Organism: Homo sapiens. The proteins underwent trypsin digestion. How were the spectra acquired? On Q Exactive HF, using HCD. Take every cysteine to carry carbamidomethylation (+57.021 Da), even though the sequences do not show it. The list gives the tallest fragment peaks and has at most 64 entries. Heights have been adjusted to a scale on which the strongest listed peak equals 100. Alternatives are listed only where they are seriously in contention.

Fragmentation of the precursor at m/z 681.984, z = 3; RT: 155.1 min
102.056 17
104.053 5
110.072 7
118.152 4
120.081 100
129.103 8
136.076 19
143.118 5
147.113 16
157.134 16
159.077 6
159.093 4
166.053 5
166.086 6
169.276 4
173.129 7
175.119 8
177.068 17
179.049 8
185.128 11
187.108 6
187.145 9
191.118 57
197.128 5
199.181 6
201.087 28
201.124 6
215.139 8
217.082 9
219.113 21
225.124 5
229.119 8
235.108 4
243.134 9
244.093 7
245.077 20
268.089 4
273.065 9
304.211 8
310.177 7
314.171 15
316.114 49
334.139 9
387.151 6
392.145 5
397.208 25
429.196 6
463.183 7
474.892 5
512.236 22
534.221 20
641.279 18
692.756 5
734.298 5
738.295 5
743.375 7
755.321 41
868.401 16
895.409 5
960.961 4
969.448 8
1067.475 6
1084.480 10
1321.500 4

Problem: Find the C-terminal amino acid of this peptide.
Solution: The residue is lysine (K).

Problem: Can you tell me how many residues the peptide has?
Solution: Peptide length = 18 residues.

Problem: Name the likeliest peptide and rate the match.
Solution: AFDEAIAELDTLNEDSYK
Chance of being right: 99%

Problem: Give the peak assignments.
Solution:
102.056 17 Imm-E
104.053 5 n/a
110.072 7 n/a
118.152 4 n/a
120.081 100 Imm-F
129.103 8 y1-H2O
136.076 19 Imm-Y
143.118 5 n/a
147.113 16 y1
157.134 16 internal AI-CO
159.077 6 n/a
159.093 4 n/a
166.053 5 n/a
166.086 6 n/a
169.276 4 n/a
173.129 7 n/a
175.119 8 n/a
177.068 17 n/a
179.049 8 n/a
185.128 11 internal AI
187.108 6 n/a
187.145 9 internal TL-CO
191.118 57 a2
197.128 5 internal TL-H2O
199.181 6 n/a
201.087 28 internal EA
201.124 6 internal LD-CO
215.139 8 internal TL
217.082 9 internal DT
219.113 21 b2
225.124 5 internal EL-H2O
229.119 8 internal LD
235.108 4 n/a
243.134 9 internal EL
244.093 7 internal NE
245.077 20 internal DE
268.089 4 n/a
273.065 9 n/a
304.211 8 n/a
310.177 7 y2
314.171 15 internal EAI
316.114 49 internal DEA
334.139 9 b3
387.151 6 n/a
392.145 5 internal FDE
397.208 25 y3
429.196 6 internal DEAI
463.183 7 b4
474.892 5 n/a
512.236 22 y4
534.221 20 b5
641.279 18 y5
692.756 5 n/a
734.298 5 n/a
738.295 5 y6-NH3
743.375 7 n/a
755.321 41 y6
868.401 16 y7
895.409 5 n/a
960.961 4 n/a
969.448 8 y8
1067.475 6 n/a
1084.480 10 y9
1321.500 4 n/a

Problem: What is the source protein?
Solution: 14-3-3 protein theta (YWHAQ, P27348), residues 195 to 212.